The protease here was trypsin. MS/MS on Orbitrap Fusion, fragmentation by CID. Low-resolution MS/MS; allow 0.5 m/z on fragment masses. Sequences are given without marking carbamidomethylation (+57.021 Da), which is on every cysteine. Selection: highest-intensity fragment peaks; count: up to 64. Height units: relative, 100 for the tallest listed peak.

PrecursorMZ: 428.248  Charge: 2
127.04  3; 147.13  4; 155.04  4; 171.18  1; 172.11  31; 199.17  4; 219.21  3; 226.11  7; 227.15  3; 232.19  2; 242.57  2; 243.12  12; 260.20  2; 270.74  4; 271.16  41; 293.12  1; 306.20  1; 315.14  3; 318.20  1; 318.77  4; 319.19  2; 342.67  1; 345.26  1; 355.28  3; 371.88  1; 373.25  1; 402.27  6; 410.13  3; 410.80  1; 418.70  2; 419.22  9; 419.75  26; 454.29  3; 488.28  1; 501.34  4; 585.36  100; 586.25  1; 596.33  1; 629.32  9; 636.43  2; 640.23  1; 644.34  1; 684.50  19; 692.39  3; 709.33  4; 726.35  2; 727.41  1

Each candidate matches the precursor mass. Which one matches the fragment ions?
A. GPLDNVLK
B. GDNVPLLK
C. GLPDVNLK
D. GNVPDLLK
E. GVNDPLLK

D
How many b and y ions match? 5 for A, 6 for B, 5 for C, 12 for D and 8 for E.

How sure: very strong, 99%
Peak labels:
147.13	y1
585.36	y5
684.50	y6
172.11	b2
271.16	b3
709.33	b7
355.28	y3-H2O
155.04	b2-NH3
692.39	b7-NH3
243.12	a3
419.22	parent-H2O++
586.25	y5 M+1